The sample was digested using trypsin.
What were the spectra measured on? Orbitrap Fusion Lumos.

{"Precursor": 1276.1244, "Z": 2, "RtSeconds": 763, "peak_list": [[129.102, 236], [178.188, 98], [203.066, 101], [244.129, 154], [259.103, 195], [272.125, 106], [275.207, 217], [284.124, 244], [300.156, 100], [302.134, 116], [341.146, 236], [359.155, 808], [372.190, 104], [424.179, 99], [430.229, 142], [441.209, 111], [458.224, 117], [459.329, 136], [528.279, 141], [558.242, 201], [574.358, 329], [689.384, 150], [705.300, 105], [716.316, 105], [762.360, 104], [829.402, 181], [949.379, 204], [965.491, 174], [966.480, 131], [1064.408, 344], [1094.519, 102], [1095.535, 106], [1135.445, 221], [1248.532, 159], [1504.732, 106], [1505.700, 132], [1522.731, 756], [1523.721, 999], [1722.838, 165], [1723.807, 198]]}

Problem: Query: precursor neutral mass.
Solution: It comes to 2550.234 Da, via (m/z − 1.00728) × 2.

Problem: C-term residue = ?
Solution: The residue is lysine (K).

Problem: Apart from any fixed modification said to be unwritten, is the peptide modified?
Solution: Nope.

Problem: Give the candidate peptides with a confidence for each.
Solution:
- DSVGVSGNLSLPTTEEFEDDAIKK, almost certain

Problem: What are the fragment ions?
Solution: 359.155: b4, 1522.731: y13, 574.358: y5, 284.124: b3-H2O, 129.102: y1-H2O, 341.146: b4-H2O, 275.207: y2, 558.242: int. PTTEE, 259.103: int. SGN, 829.402: b9, 965.491: y8, 1722.838: y15, 244.129: int. SVG, 689.384: y6, 430.229: a5, 459.329: y4, 1505.700: y13-NH3, 966.480: y17-H2O^2+, 458.224: b5, 302.134: b3, 716.316: b8, 372.190: int. SGNL, 203.066: b2, 300.156: int. PTT

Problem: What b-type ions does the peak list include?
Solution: b2, b3, b4, b5, b8 and b9.